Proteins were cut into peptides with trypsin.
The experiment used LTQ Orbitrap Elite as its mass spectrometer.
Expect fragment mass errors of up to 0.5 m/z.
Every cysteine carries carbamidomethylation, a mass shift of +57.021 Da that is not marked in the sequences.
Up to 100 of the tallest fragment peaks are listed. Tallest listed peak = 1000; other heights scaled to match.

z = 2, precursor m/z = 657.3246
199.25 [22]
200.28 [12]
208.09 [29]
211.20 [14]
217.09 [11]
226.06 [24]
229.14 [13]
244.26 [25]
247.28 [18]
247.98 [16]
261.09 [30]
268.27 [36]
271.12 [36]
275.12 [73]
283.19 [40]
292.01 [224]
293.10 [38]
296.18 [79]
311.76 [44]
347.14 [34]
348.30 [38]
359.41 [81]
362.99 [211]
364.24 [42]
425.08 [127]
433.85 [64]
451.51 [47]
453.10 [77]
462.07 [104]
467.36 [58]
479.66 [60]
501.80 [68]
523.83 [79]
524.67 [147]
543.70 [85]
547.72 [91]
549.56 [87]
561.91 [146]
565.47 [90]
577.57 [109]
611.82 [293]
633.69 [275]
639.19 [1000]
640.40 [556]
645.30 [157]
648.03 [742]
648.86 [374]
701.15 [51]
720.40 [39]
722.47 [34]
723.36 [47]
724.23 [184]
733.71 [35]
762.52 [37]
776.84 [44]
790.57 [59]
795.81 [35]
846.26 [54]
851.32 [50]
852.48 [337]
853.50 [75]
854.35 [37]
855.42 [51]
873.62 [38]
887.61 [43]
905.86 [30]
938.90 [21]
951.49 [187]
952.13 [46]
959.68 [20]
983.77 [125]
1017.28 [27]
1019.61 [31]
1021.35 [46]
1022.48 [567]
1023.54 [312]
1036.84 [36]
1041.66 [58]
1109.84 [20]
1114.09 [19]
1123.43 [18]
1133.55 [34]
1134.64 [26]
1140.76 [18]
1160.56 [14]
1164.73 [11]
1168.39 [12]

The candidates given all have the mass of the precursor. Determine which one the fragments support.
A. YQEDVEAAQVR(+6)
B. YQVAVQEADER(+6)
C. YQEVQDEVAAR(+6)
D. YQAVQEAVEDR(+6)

The answer is YQAVQEAVEDR(+6), option D. Totals of matched b and y ions: 4 for A, 6 for B, 4 for C and 12 for D.

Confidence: confident
Ion assignments: 275.12 b2-NH3, 292.01 b2, 296.18 y2, 362.99 b3, 425.08 y3, 462.07 b4, 648.03 prec-H2O++, 701.15 b6-H2O, 724.23 y6, 852.48 y7, 853.50 y7 isotope, 951.49 y8, 1022.48 y9, 1023.54 y9 isotope